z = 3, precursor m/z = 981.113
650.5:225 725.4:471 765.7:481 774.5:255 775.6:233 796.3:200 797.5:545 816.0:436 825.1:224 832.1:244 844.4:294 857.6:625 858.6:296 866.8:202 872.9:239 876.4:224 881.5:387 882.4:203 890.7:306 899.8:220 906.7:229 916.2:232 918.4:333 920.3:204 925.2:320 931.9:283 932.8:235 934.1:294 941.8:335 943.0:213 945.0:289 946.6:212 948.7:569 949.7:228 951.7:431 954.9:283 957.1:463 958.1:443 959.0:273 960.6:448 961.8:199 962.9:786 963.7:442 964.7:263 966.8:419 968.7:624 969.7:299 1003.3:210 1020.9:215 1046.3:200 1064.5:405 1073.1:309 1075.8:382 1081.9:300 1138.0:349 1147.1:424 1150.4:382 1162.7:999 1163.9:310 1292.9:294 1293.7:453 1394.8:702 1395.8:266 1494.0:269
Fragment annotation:
- 650.5: y6
- 774.5: b16^2+
- 797.5: y7
- 825.1: b17^2+
- 890.7: b18^2+
- 906.7: a10
- 934.1: b19^2+
- 960.6: y8
- 1073.1: b21^2+
- 1075.8: y9
- 1081.9: y20^2+
- 1150.4: y21^2+
- 1162.7: y10
- 1163.9: y10 isotope
- 1292.9: y24^2+
- 1293.7: y11
- 1394.8: y12
- 1395.8: y12 isotope
- 1494.0: y13
Top candidate: ATGQALTHPGGLDTQVTMSDYFGDSEDK (0.90)
PTMs: none
Formula: C124H189N33O48S
Theoretical neutral mass: 2940.3083 Da
Matched intensity: 33%
Backbone bonds with an ion: 11 of 27
Measured neutral mass: 2940.317 Da

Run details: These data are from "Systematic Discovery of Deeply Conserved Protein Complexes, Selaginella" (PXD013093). Species of origin: Selaginella moellendorffii. Recorded for this sample: run type: fraction series; material: green tissue; extract: native protein extract, size exclusion chromatography; fraction: SEC fraction 06. Proteins were proteolysed with trypsin. Spectrometer: Orbitrap Fusion Lumos. Expect fragment mass errors of up to 0.5 m/z.